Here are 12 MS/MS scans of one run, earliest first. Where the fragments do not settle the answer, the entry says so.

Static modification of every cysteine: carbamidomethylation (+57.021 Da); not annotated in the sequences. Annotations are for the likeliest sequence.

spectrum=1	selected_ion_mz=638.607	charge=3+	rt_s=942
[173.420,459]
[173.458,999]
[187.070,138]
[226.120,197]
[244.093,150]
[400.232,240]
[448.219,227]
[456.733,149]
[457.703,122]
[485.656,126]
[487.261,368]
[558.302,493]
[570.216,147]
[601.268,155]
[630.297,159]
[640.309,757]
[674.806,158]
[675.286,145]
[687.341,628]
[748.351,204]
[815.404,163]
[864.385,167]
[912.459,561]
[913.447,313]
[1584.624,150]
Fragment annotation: 400.232 is y3; 487.261 is y4; 558.302 is y5; 687.341 is y6; 815.404 is y7; 912.459 is y8; 456.733 is y8^2; 864.385 is y16^2; 187.070 is b2; 244.093 is b3; 448.219 is y8-NH3^2; 674.806 is y12-NH3^2; 226.120 is internal PQ
Call: AN(+0.98)GSAM(+15.99)SHNDPQEASPQR
Estimated confidence: probable
PTMs: deamidation on N2 and oxidation on M6 | Source protein: Succinylglutamate desuccinylase/aspartoacylase family protein (HMPREF0397_1613, D5REH8)

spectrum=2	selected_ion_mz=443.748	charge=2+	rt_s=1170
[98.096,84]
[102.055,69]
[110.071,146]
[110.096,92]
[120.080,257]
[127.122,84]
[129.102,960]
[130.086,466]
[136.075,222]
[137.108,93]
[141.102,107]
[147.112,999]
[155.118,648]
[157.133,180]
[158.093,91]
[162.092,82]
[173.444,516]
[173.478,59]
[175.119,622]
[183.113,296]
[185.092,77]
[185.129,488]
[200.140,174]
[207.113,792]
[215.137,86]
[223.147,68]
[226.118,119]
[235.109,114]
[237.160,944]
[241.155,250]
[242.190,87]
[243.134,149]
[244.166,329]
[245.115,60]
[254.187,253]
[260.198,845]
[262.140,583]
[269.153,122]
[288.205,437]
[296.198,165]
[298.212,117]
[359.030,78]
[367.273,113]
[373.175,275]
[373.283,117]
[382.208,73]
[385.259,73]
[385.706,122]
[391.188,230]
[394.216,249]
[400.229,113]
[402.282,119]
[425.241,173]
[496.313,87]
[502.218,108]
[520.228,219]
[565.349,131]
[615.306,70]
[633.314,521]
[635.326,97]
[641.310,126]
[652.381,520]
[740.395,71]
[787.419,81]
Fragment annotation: -
Call: unknown

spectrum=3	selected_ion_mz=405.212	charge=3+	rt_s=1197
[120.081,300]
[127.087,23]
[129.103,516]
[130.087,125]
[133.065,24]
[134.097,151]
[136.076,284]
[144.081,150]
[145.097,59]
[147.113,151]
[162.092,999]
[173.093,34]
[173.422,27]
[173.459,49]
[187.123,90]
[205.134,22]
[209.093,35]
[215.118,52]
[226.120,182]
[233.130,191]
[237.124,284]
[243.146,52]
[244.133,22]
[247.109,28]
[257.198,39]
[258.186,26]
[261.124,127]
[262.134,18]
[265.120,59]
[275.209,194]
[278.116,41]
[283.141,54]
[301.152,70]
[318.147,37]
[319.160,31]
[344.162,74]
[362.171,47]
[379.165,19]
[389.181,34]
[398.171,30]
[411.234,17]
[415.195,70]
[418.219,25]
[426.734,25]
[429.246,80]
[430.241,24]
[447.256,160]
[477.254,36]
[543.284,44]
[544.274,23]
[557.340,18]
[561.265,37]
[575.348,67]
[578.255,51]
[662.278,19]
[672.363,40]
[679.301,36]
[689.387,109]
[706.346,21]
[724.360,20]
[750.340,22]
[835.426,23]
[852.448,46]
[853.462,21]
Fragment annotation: 147.113 is y1; 275.209 is y2; 447.256 is y4; 575.348 is y5; 689.387 is y6; 852.448 is y7; 426.734 is y7^2; 477.254 is y8^2; 261.124 is b2; 362.171 is b3; 129.103 is y1-H2O; 130.087 is y1-NH3; 257.198 is y2-H2O; 258.186 is y2-NH3; 429.246 is y4-H2O; 557.340 is y5-H2O; 672.363 is y6-NH3; 835.426 is y7-NH3; 418.219 is y7-NH3^2; 344.162 is b3-H2O; 750.340 is b6-NH3; 162.092 is a1; 233.130 is a2; 145.097 is internal AT-CO; 173.093 is internal AT; 237.124 is internal TY-CO; 243.146 is internal NK; 247.109 is internal TY-H2O; 265.120 is internal TY; 301.152 is internal KGD; 415.195 is internal NKGD; 120.081 is imm F; 136.076 is imm Y
Call: (+42.01)-FATYNKGDKK
Estimated confidence: probable
PTMs: acetylation on the N-terminus | Source protein: Major outer membrane protein (HMPREF0397_1003, D5RCR8)

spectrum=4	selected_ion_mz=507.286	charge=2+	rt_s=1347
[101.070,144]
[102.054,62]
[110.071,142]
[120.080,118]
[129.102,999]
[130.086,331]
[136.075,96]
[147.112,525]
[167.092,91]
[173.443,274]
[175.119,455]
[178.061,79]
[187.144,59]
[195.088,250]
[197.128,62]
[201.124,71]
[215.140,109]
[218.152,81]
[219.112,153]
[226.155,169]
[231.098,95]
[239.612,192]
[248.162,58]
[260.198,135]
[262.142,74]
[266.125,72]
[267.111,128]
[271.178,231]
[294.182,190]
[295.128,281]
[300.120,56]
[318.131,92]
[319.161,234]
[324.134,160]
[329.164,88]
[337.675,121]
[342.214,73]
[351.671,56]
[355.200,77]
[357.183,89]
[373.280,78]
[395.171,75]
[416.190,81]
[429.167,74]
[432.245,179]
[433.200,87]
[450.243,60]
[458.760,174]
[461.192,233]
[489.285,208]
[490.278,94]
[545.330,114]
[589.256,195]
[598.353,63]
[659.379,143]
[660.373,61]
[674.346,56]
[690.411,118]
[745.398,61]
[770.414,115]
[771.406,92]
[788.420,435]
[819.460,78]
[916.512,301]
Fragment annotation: 147.112 is y1; 262.142 is y2; 319.161 is y3; 432.245 is y4; 545.330 is y5; 659.379 is y6; 788.420 is y7; 916.512 is y8; 458.760 is y8^2; 226.155 is b2; 355.200 is b3; 129.102 is y1-H2O; 130.086 is y1-NH3; 770.414 is y7-H2O; 450.243 is y8-NH3^2; 102.054 is imm E
Call: PKENLLGDK
Estimated confidence: secure
PTMs: none | Source protein: Acyl-CoA dehydrogenase, C-terminal domain protein (bcd2, D5RDU9)

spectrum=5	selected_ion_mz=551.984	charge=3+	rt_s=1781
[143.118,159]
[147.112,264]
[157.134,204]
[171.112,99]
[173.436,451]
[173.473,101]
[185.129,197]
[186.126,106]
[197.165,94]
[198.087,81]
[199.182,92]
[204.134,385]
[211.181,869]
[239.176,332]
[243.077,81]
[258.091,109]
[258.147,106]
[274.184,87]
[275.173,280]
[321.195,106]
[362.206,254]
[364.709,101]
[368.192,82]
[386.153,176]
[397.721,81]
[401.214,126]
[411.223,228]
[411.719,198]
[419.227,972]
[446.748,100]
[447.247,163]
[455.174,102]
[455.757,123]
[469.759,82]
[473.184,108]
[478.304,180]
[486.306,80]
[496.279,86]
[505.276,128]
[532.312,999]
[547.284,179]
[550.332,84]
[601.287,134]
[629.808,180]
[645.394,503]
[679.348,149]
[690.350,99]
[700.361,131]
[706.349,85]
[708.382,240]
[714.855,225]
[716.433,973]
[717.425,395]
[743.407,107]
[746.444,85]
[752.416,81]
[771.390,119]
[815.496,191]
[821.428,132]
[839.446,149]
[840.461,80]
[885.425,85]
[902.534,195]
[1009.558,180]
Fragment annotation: 147.112 is y1; 204.134 is y2; 275.173 is y3; 362.206 is y4; 419.227 is y5; 532.312 is y6; 645.394 is y7; 716.433 is y8; 815.496 is y9; 902.534 is y10; 708.382 is y14^2; 239.176 is b2; 752.416 is b6; 839.446 is b7; 469.759 is b8^2; 1009.558 is b9; 505.276 is b9^2; 186.126 is y2-H2O; 258.147 is y3-NH3; 401.214 is y5-H2O; 368.192 is b6-NH3^2; 821.428 is b7-H2O; 411.223 is b7-H2O^2; 411.719 is b7-NH3^2; 496.279 is b9-H2O^2; 211.181 is a2; 143.118 is internal VA-CO; 157.134 is internal AI-CO; 171.112 is internal VA; 185.129 is internal AI; 258.091 is internal PC; 386.153 is internal PCQ; 473.184 is internal PCQS
Call: (+26.02)-LVKPCQSVAILGSAGK
Estimated confidence: favoured

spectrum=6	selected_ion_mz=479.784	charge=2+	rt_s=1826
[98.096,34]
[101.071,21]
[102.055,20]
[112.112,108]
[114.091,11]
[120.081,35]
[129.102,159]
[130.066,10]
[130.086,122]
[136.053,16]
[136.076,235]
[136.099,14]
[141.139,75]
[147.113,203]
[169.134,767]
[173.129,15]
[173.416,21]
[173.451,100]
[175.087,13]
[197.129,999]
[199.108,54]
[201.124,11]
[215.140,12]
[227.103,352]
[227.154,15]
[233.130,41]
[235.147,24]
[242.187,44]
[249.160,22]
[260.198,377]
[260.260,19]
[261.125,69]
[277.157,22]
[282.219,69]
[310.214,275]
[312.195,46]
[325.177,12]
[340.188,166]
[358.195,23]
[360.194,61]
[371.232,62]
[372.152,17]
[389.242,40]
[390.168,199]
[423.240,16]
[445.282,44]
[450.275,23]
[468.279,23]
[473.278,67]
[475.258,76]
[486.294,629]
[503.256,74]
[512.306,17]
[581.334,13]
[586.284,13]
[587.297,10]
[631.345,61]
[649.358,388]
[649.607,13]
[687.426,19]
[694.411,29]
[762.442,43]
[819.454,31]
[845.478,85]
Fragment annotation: -
Call: unassigned

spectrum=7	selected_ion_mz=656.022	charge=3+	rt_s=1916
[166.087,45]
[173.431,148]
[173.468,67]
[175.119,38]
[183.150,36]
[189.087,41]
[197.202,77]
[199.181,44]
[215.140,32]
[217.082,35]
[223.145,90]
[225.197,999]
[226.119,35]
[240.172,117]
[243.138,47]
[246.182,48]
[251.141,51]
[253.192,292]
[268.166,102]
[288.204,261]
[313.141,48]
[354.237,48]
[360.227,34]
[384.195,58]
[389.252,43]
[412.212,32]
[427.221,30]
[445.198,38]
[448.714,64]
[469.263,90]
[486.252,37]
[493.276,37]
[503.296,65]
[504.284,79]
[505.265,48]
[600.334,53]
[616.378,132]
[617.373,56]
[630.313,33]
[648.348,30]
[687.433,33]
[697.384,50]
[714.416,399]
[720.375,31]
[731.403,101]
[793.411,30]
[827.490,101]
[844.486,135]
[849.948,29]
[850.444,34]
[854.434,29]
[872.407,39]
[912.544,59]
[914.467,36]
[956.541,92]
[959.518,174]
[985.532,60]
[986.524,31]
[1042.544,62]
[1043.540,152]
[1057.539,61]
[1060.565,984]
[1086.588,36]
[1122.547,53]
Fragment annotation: 175.119 is y1; 288.204 is y2; 504.284 is y4; 617.373 is y5; 714.416 is y6; 827.490 is y7; 956.541 is y8; 793.411 is y13^2; 849.948 is y14^2; 268.166 is b2; 600.334 is y5-NH3; 697.384 is y6-NH3; 720.375 is y12-NH3^2; 251.141 is b2-NH3; 1122.547 is b9-NH3; 240.172 is a2; 427.221 is internal PITD; 850.444 is y14^2 isotope
Call: (+26.02)-QLLEQDEKELPITDLR
Estimated confidence: probable
PTMs: an acetaldehyde adduct on the N-terminus | Source protein: UDP-N-acetylglucosamine 4,6-dehydratase (pseB, D5RFG3)

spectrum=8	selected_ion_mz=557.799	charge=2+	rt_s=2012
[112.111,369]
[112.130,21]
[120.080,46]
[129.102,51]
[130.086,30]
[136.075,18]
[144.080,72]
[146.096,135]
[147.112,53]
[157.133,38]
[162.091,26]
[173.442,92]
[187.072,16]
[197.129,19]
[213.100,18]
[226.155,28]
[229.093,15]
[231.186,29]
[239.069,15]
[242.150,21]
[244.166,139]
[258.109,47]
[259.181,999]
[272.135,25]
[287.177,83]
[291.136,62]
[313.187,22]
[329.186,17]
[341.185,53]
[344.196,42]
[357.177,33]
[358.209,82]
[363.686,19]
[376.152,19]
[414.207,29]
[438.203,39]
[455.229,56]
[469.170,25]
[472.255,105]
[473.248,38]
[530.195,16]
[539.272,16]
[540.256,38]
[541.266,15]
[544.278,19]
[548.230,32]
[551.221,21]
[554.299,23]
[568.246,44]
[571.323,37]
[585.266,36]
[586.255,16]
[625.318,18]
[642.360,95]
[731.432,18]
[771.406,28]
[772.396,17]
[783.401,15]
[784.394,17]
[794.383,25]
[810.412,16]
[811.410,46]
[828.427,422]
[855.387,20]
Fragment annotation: 147.112 is y1; 244.166 is y2; 358.209 is y3; 472.255 is y4; 571.323 is y5; 642.360 is y6; 771.406 is y7; 828.427 is y8; 287.177 is b2; 344.196 is b3; 473.248 is b4; 544.278 is b5; 129.102 is y1-H2O; 130.086 is y1-NH3; 226.155 is y2-H2O; 341.185 is y3-NH3; 554.299 is y5-NH3; 810.412 is y8-H2O; 811.410 is y8-NH3; 455.229 is b4-H2O; 146.096 is a1; 259.181 is a2; 187.072 is internal GE; 229.093 is internal NN; 258.109 is internal GEA; 357.177 is internal GEAV; 120.080 is imm F
Call: (+26.02)-FIGEAVNNPK
Estimated confidence: favoured

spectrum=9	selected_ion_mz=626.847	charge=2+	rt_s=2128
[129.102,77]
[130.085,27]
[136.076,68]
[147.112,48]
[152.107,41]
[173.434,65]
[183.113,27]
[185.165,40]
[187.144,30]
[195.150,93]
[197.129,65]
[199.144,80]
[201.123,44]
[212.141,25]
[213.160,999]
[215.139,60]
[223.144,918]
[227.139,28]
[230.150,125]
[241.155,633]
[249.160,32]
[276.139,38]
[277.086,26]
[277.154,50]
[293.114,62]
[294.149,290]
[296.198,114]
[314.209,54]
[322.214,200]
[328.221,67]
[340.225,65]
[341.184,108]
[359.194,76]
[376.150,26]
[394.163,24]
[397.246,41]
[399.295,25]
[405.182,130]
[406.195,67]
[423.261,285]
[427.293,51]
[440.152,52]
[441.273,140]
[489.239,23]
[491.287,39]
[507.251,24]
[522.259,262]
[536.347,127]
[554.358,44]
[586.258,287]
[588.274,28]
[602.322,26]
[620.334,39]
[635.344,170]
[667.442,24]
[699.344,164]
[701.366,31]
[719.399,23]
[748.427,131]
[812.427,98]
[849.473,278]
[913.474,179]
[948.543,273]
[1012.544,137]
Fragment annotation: 147.112 is y1; 294.149 is y2; 586.258 is y4; 699.344 is y5; 812.427 is y6; 913.474 is y7; 1012.544 is y8; 241.155 is b2; 340.225 is b3; 441.273 is b4; 554.358 is b5; 667.442 is b6; 129.102 is y1-H2O; 130.085 is y1-NH3; 230.150 is y2-CH4SO; 276.139 is y2-H2O; 359.194 is y3-CH4SO; 405.182 is y3-H2O; 522.259 is y4-CH4SO; 635.344 is y5-CH4SO; 748.427 is y6-CH4SO; 849.473 is y7-CH4SO; 948.543 is y8-CH4SO; 223.144 is b2-H2O; 322.214 is b3-H2O; 423.261 is b4-H2O; 536.347 is b5-H2O; 213.160 is a2; 183.113 is internal TV-H2O; 187.144 is internal TL-CO; 197.129 is internal TL-H2O; 201.123 is internal TV; 215.139 is internal TL; 249.160 is internal IY-CO; 277.086 is internal EM(+15.99); 277.154 is internal IY; 293.114 is internal YE; 296.198 is internal VTL-H2O; 314.209 is internal VTL; 427.293 is internal VTLI; 440.152 is internal YEM(+15.99); 491.287 is internal TLIY; 136.076 is imm Y
Call: (+26.02)-ITVTLIYEM(+15.99)K
Estimated confidence: probable
PTMs: an acetaldehyde adduct on the N-terminus and oxidation on M9 | Source protein: Acetyl-CoA C-acetyltransferase (atoB, D5RE94)

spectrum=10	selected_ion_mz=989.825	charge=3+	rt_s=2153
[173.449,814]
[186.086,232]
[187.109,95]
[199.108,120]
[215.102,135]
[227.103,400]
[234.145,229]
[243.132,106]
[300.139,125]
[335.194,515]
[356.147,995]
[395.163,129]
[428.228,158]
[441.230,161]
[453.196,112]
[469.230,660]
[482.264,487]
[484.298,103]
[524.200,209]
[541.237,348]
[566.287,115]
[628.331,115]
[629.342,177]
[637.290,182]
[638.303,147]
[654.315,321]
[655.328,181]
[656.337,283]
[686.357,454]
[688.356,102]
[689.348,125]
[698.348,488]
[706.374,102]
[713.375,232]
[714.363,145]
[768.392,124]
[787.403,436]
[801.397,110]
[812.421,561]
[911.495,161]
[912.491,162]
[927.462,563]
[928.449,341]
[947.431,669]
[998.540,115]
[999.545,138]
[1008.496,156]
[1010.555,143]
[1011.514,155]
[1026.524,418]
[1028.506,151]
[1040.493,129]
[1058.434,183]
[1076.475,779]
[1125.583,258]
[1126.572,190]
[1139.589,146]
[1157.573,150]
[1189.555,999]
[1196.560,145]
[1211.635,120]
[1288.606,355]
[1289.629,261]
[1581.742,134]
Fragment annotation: 234.145 is y2; 335.194 is y3; 482.264 is y4; 629.342 is y5; 686.357 is y6; 787.403 is y7; 947.431 is y8; 1076.475 is y9; 1189.555 is y10; 1288.606 is y11; 801.397 is y14^2; 1157.573 is y20^2; 186.086 is b2; 654.315 is b6; 1196.560 is b10; 655.328 is b11^2; 395.163 is b4-NH3; 524.200 is b5-NH3; 637.290 is b6-NH3; 356.147 is internal PEE; 428.228 is internal PW(+15.99)K; 469.230 is internal PEEL; 566.287 is internal PEELP
Call: ANPEELPW(+15.99)KDLGVDVVLECTGFFTSK
Estimated confidence: favoured
Other possibilities: ANPEELP(+15.99)WKDLGVDVVLECTGFFTSK (outside chance)
These differ only in where the modification sits.

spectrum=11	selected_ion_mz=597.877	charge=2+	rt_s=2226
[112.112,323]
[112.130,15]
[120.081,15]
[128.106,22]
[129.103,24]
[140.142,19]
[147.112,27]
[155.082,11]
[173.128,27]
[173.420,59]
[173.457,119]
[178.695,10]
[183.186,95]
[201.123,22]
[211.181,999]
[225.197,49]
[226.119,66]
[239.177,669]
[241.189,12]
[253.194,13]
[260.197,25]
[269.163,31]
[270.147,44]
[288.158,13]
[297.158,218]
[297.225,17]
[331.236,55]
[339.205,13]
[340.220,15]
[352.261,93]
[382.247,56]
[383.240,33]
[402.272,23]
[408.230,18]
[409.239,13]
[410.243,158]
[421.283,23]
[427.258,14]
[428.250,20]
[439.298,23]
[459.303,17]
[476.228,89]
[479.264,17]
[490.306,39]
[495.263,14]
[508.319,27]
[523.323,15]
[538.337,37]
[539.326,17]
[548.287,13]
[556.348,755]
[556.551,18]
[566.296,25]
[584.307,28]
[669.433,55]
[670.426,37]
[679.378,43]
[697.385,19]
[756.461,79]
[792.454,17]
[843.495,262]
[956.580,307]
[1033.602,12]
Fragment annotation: 147.112 is y1; 260.197 is y2; 331.236 is y3; 402.272 is y4; 556.348 is y6; 669.433 is y7; 756.461 is y8; 843.495 is y9; 956.580 is y10; 239.177 is b2; 352.261 is b3; 439.298 is b4; 129.103 is y1-H2O; 539.326 is y6-NH3; 421.283 is b4-H2O; 508.319 is b5-H2O; 211.181 is a2; 155.082 is internal PG; 173.128 is internal LS-CO; 201.123 is internal LS; 226.119 is internal PGA; 270.147 is internal LSS-H2O; 288.158 is internal LSS; 297.158 is internal PGAA; 339.205 is internal IPGA; 410.243 is internal PGAAI
Call: (+26.02)-VLLSSIPGAAIK
Estimated confidence: probable
PTMs: an acetaldehyde adduct on the N-terminus | Source protein: DNA-directed RNA polymerase subunit alpha (rpoA, Q8RE44)

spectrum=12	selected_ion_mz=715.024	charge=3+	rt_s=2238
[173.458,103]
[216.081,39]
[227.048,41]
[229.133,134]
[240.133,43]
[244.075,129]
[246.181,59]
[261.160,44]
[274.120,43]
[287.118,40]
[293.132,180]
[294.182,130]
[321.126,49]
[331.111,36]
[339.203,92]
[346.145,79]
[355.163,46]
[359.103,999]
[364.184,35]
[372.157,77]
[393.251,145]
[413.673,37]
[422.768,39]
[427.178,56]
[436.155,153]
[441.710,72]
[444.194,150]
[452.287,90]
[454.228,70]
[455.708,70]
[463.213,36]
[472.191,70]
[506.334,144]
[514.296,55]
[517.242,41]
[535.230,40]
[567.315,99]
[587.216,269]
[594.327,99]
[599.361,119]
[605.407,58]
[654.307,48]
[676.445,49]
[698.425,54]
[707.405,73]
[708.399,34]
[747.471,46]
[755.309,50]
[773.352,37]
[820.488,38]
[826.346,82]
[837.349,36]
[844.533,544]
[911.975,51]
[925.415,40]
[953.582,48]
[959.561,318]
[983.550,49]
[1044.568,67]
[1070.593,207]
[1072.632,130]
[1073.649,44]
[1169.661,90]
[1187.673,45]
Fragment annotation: 294.182 is y2; 393.251 is y3; 594.327 is y5; 707.405 is y6; 820.488 is y7; 1070.593 is y9; 1169.661 is y10; 911.975 is y16^2; 321.126 is b2; 436.155 is b3; 535.230 is b4; 837.349 is b7; 372.157 is b3-CH4SO; 773.352 is b7-CH4SO; 293.132 is a2
Call: (+26.02)-M(+15.99)FDVSNTHVSYLISNVFK
Estimated confidence: probable
PTMs: an acetaldehyde adduct on the N-terminus and oxidation on M1 | Source protein: Metallo-beta-lactamase domain protein (HMPREF0397_1186, D5RDA1)

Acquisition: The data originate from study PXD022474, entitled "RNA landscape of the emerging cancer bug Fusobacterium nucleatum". The material is from Fusobacterium nucleatum subsp. nucleatum ATCC 23726. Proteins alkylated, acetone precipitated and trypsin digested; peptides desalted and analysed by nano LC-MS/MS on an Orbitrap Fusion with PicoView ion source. The sample: strain: ATCC 23726. Peptides were produced with trypsin as the protease. Recorded with HCD fragmentation (instrument: Orbitrap Fusion).